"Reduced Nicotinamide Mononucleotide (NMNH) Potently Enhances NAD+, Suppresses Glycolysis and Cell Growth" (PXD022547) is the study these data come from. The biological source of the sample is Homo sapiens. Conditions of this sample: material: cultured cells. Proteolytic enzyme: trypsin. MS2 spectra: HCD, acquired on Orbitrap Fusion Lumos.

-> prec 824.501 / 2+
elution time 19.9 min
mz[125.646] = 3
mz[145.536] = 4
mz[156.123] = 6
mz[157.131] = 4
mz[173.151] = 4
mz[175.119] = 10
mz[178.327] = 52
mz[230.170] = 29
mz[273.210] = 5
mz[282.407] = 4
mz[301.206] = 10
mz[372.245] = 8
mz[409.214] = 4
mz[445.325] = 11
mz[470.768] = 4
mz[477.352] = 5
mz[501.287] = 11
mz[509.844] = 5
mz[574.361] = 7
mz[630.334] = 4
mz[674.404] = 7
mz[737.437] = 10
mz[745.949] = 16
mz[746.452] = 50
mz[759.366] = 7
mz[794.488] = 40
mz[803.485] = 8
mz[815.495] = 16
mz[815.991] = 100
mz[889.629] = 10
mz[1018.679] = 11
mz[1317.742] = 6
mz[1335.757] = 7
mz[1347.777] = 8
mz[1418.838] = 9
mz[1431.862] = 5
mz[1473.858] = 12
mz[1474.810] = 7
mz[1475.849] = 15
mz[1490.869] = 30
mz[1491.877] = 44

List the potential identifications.
1. (+229.16)-AAEEEK(+229.16)K(+229.16)R: 98%

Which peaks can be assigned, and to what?
prec-NH3²⁺ 815.991
whole tag 230.170
prec-H2O²⁺ 815.495
y4 1018.679
b3 501.287
y1 175.119
b1 301.206
b7²⁺ 737.437
y3 889.629
b2 372.245
y7 1347.777
y7²⁺ 674.404
b5 759.366
y5²⁺ 574.361
y4²⁺ 509.844
a1 273.210
b4 630.334

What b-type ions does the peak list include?
b1, b2, b3, b4, b5 and b7.

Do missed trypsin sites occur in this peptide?
Cleavage did not occur after K6 and K7; the total is 2.

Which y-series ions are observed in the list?
y1, y3, y4, y5 and y7.

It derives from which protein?
Switch-associated protein 70 (SWAP70, Q9UH65), residues 369 to 376.